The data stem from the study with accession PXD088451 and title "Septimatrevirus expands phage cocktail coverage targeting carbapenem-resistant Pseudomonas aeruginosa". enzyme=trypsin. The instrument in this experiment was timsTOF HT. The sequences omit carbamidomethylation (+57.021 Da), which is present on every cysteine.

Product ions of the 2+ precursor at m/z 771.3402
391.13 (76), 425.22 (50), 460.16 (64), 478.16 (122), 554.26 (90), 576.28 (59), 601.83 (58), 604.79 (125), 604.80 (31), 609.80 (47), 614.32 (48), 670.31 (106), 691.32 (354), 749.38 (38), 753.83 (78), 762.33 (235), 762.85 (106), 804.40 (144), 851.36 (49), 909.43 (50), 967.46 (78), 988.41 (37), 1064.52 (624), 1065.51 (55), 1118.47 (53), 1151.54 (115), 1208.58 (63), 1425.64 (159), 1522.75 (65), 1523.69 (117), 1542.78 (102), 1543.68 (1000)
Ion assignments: 391.13 [b4]; 425.22 [y3]; 460.16 [b5-H2O]; 478.16 [b5]; 554.26 [y4]; 576.28 [y9^2]; 604.79 [y10^2]; 670.31 [y11^2]; 691.32 [y5]; 762.33 [p-H2O^2]; 804.40 [y6]; 851.36 [b8]; 967.46 [y7]; 988.41 [b9]; 1064.52 [y8]; 1151.54 [y9]; 1208.58 [y10]
Ranking:
1. DSMGSPYIHESYR 99%
Modified residues: none
Share of listed intensity explained: 54%
Cleavages seen: 9 of 12
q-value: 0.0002
Source protein: Tail assembly protein (A0A6M4B7A6)
Position in protein: 18-30